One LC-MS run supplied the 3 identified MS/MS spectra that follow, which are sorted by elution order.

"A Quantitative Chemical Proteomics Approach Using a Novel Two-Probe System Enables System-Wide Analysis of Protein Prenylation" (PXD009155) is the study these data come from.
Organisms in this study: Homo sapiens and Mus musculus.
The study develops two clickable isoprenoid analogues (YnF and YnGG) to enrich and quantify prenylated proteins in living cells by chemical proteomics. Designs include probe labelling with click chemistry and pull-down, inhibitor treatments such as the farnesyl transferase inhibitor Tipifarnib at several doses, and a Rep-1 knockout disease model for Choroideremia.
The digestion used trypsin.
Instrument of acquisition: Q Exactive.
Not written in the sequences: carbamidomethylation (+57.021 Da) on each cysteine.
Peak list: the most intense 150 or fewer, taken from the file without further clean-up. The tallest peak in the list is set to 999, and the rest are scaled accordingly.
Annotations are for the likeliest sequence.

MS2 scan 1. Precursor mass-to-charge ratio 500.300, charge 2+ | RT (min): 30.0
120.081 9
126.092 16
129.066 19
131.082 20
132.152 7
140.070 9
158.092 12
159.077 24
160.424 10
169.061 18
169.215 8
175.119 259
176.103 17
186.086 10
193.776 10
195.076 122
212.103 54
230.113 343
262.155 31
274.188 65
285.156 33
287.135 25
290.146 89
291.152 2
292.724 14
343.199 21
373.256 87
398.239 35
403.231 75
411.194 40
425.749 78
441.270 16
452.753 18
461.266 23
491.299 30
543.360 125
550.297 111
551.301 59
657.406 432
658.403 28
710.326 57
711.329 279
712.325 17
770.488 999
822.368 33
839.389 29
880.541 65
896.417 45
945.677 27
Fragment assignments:
y1 +R 175.119
y2 +V 274.188
y3 +V 373.256
y4 +K[+42.0106] 543.360
y5 +N 657.406
y6 +I 770.488
b2 +TQ 230.113
b3 +I 343.199
y1-NH3 158.092
b2-H2O 212.103
precursor-H2O^2 491.299
internal NK[+42.0106] 285.156
internal INK[+42.0106] 398.239
K(ac)-NH3 immonium 126.092
y5 13C 658.403
Candidate peptides:
1) TQINK[+42.0106]VVR [fairly confident]
Share of listed intensity explained: 64%

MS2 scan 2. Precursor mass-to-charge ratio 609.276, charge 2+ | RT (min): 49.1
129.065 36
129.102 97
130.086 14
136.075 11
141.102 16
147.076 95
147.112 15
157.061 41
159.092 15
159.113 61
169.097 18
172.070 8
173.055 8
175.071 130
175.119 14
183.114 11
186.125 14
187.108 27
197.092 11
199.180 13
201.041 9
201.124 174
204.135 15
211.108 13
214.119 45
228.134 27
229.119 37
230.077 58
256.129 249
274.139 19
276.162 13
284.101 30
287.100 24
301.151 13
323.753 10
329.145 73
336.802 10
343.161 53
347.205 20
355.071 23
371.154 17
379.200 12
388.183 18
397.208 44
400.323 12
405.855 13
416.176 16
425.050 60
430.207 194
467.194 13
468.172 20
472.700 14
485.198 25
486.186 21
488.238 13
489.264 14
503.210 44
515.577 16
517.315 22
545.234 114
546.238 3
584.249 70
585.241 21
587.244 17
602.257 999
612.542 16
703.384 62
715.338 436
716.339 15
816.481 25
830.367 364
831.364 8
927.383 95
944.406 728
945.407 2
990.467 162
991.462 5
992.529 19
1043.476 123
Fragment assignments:
y1 +K 147.112
y3 +D[-18.0106]W 430.207
y4 +D 545.234
y5 +G 602.257
y6 +I 715.338
y7 +D 830.367
y8 +N 944.406
y9 +V 1043.476
b2 +SS 175.071
b3 +V 274.139
b4 +N 388.183
b5 +D 503.210
y1-H2O 129.102
y1-NH3 130.086
y5-H2O 584.249
y8-NH3 927.383
b2-H2O 157.061
b3-H2O 256.129
b4-NH3 371.154
b5-H2O 485.198
b5-NH3 486.186
a2 147.076
internal SV-CO 159.113
internal SV-H2O 169.097
internal GD 173.055
internal VN-CO 186.125
internal SV 187.108
internal DI-CO 201.124
internal VN 214.119
internal DI 229.119
internal ND 230.077
internal D[-18.0106]W 284.101
internal SVN 301.151
internal VND 329.145
internal NDI 343.161
internal SVND 416.176
W immonium 159.092
y4 13C 546.238
y6 13C 716.339
y7 13C 831.364
y8 13C 945.407
Candidate peptides:
1) SSVNDIGDD[-18.0106]WK [fairly confident]
Share of listed intensity explained: 84%

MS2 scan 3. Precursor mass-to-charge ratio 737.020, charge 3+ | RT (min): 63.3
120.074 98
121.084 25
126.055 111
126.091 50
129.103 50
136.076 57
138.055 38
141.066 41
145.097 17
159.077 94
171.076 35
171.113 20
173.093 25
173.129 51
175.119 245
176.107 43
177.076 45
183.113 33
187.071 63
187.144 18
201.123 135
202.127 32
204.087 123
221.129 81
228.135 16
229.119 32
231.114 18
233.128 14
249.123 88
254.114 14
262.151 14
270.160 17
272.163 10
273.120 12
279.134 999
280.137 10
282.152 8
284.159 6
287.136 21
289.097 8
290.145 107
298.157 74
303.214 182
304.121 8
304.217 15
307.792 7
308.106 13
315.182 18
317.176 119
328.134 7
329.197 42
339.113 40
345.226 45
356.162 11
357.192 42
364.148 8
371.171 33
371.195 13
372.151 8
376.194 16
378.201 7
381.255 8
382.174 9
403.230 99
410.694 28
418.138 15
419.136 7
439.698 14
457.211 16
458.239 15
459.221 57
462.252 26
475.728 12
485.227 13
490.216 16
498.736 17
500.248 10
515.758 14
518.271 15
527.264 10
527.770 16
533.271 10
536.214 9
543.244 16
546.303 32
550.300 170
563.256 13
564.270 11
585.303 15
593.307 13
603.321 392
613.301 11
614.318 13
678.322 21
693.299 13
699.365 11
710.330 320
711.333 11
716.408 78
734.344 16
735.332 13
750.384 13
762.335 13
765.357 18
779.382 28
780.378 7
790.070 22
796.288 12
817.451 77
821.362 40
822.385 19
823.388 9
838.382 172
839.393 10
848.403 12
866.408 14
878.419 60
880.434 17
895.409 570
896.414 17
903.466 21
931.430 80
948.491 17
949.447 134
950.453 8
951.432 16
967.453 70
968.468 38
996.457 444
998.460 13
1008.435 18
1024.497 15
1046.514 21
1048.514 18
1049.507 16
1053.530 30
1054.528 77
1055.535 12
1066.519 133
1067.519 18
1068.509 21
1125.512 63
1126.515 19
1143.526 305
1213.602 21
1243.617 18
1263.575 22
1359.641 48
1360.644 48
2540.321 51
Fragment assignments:
y1 +R 175.119
y2 +D 290.145
y3 +I 403.230
y4 +F 550.300
y5 +C 710.330
y6 +Q 838.382
y7 +G 895.409
y8 +T 996.457
y8^2 498.736
y9 +F 1143.526
b2 +WK 315.182
b3 +F 462.252
b5 +SE 678.322
b6 +S 765.357
b7 +T 866.408
b8 +T 967.453
b9 +V 1066.519
b10 +F 1213.602
y2-NH3 273.120
y4-NH3 533.271
y5-NH3 693.299
y6-NH3 821.362
y6-H2O^2 410.694
y7-NH3^2 439.698
y8-NH3^2 490.216
y9-H2O 1125.512
y9-H2O^2 563.256
b2-NH3 298.157
b7-H2O 848.403
b8-H2O 949.447
b9-H2O 1048.514
internal TG-H2O 141.066
internal TG 159.077
internal TV-CO 173.129
internal TV-H2O 183.113
internal TV 201.123
internal FT-CO 221.129
internal ID 229.119
internal FT-H2O 231.114
internal FT 249.123
internal TGQ 287.136
internal QC 289.097
internal CF 308.106
internal FSE 364.148
internal CFID 536.214
internal TV 13C 202.127
y5 13C 711.333
y7 13C 896.414
b8-H2O 13C 950.453
b9 13C 1067.519
y9-H2O 13C 1126.515
Candidate peptides:
1) WKFSESTTVFTGQCFIDR [confident]
Share of listed intensity explained: 48%